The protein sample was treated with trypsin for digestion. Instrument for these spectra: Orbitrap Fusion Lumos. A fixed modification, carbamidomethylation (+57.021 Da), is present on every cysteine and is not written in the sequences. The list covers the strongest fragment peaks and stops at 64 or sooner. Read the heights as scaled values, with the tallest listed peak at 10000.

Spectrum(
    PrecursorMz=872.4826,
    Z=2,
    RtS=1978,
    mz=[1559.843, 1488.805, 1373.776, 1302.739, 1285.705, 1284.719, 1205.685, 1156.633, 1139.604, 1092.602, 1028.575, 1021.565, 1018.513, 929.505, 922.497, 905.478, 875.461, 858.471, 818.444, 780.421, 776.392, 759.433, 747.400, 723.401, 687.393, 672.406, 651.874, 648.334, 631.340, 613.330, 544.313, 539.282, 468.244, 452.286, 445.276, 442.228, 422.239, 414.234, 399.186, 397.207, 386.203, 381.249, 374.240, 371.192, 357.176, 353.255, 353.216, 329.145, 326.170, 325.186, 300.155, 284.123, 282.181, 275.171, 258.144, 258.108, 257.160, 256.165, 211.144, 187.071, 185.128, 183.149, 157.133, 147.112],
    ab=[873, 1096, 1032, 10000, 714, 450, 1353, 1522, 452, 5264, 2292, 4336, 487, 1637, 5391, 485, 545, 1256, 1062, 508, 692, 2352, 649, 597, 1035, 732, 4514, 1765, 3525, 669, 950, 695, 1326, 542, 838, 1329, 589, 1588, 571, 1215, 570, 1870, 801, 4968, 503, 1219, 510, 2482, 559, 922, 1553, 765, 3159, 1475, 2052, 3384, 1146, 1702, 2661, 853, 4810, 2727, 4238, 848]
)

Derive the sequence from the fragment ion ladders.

Precursor at m/z 872.4826 and 2+, hence neutral mass 1742.951 Da.

Beginning at water plus a proton (19.018), read the y ions from the C-terminus:
y1 147.112: +128.094 = K
y2 275.171: +128.059 = Q
y3 374.240: +99.069 = V
y4 445.276: +71.036 = A
y 631.340: +186.064 = a gap consistent with W, or A + D, or E + G
y 759.433: +128.093 = K
y 922.497: +163.064 = Y
y 1021.565: +99.068 = V
y 1092.602: +71.037 = A
y 1205.685: +113.083 = L/I
y 1302.739: +97.054 = P
y 1373.776: +71.037 = A
y 1488.805: +115.029 = D
y 1559.843: +71.038 = A
What is left from the last y ion to MH+: 184.11 = a gap consistent with A + L/I

b series (read from the N-terminus; start 1.007, a proton):
b2 185.128: +184.121 = a gap consistent with A + L/I
b3 256.165: +71.037 = A
b4 371.192: +115.027 = D
b5 442.228: +71.036 = A
b6 539.282: +97.054 = P
b8 723.401: +184.119 = a gap consistent with A + L/I

What the steps support is <gap 184.121>ADAPLAVYK<gap 186.064>AVQK; they leave the rest open. Any L could be I.

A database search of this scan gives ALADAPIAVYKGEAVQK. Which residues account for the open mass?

The gap of 184.121 is AL, calculated 184.121.
The gap of 186.064 is GE, calculated 186.064.
Whole peptide: calculated 1742.957 Da, measured 1742.951.

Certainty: secure
Marked peaks: 147.112 (y1) | 157.133 (a2) | 183.149 (internal PI-CO) | 185.128 (b2) | 187.071 (internal AD) | 211.144 (internal PI) | 256.165 (b3) | 257.160 (y2-H2O) | 258.108 (internal ADA) | 258.144 (y2-NH3) | 275.171 (y2) | 282.181 (internal API) | 284.123 (internal DAP) | 300.155 (internal LAD) | 353.216 (internal APIA) | 357.176 (internal GEAV) | 371.192 (b4) | 374.240 (y3) | 381.249 (internal PIAV) | 386.203 (internal KGEA) | 397.207 (internal DAPI) | 414.234 (a5) | 442.228 (b5) | 445.276 (y4) | 539.282 (b6) | 544.313 (internal PIAVY) | 613.330 (y6-H2O) | 631.340 (y6) | 651.874 (y12²⁺) | 672.406 (internal PIAVYK) | 687.393 (y13²⁺) | 723.401 (b8) | 759.433 (y7) | 780.421 (y15²⁺) | 905.478 (y8-NH3) | 922.497 (y8) | 1021.565 (y9) | 1092.602 (y10) | 1205.685 (y11) | 1284.719 (y12-H2O) | 1285.705 (y12-NH3) | 1302.739 (y12) | 1373.776 (y13) | 1488.805 (y14) | 1559.843 (y15)